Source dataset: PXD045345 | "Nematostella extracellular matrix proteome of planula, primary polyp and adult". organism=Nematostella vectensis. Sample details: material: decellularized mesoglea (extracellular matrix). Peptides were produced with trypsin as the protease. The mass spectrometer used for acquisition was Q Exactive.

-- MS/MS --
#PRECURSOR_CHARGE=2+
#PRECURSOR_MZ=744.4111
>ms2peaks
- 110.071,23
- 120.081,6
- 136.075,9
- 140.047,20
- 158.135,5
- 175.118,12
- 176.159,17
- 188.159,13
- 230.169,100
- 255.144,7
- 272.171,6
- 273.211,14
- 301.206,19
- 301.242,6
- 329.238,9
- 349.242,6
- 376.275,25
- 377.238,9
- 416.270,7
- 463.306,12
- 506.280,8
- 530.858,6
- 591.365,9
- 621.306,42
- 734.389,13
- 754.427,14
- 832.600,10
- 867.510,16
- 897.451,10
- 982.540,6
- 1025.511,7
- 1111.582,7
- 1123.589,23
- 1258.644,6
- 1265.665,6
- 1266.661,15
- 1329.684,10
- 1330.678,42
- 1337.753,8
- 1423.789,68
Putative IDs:
  [+229.1629]-FEDIYQSK[+229.1629] 0.99
Modified residues: a TMT 6/10/11-plex tag on the N-terminus and a TMT 6/10/11-plex tag on K8; Elemental formula: C63[13C]8H108N12[15N]2O20; Calculated monoisotopic mass: 1486.8073 Da; Stretches of unproven order: none
Identified fragments:
120.081  imm F
136.075  imm Y
230.169  tag ion
349.242  a1+
376.275  y1+
377.238  b1+
463.306  y2+
506.280  b2+
591.365  y3+
621.306  b3+
734.389  b4+
754.427  y4+
867.510  y5+
897.451  b5+
982.540  y6+
1025.511  b6+
1111.582  y7+